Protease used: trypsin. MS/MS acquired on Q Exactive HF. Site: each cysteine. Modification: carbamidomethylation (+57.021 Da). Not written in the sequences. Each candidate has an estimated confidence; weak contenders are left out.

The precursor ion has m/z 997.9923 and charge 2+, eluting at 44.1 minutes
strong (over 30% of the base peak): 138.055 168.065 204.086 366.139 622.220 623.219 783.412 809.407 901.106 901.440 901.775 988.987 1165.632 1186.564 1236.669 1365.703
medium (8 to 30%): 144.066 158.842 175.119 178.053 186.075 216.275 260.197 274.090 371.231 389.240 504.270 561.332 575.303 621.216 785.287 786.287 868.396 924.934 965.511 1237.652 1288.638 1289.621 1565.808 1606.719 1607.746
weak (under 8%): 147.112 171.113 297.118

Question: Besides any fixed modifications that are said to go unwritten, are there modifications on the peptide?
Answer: Yes, it has deamidation on Q7.

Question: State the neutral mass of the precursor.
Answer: 1993.970 Da, calculated as (m/z − 1.00728) × 2.

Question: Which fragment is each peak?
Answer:
- 147.112: y1 +K
- 260.197: y2 +L
- 389.240: y3 +E
- 504.270: y4 +D
- 575.303: y5 +A
- 809.407: y7 +PH
- 965.511: y8 +R
- 1165.632: y10 +SL
- 1236.669: y11 +A
- 1365.703: y12 +Q[Deamidated]
- 1565.808: y14 +SL
- 783.412: y14^2
- 1186.564: b11
- 1606.719: b15
- 868.396: b16^2 +E
- 924.934: b17^2 +L
- 371.231: y3-H2O
- 297.118: b3-H2O
- 988.987: precursor-H2O^2

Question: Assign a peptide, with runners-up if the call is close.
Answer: ENADSLQ[Deamidated]ASLRPHADELK
Confidence: confident